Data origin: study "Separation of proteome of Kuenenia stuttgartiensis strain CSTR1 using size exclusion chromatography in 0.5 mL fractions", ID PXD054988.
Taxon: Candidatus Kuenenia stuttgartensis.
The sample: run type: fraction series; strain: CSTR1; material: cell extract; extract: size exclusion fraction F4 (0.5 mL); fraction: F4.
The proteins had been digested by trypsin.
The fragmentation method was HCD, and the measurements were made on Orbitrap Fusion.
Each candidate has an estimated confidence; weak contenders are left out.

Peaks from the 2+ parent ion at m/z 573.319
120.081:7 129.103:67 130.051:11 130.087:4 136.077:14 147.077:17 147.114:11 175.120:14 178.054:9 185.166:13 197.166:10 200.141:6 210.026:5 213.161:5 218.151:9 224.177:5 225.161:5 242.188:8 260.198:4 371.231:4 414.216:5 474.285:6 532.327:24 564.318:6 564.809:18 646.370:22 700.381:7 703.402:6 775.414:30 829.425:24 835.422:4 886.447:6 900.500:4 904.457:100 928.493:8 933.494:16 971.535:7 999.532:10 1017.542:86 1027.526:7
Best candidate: KLEENPFIR
Match probability: 0.99
Molecular formula: C52H84N14O15
Matched intensity: 55%
Bonds covered: 6 of 8
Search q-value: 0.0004
Observed mass: 1144.623 Da
Residues whose order the peaks leave open: P6-I8
Fragment annotation: imm. F (120.081), y1 (175.120), b2-H2O (224.177), b2-NH3 (225.161), b2 (242.188), b3 (371.231), y4 (532.327), prec-H2O++ (564.318), prec-NH3++ (564.809), y5 (646.370), y6 (775.414), y7-H2O (886.447), y7 (904.457), y8-H2O (999.532), y8 (1017.542)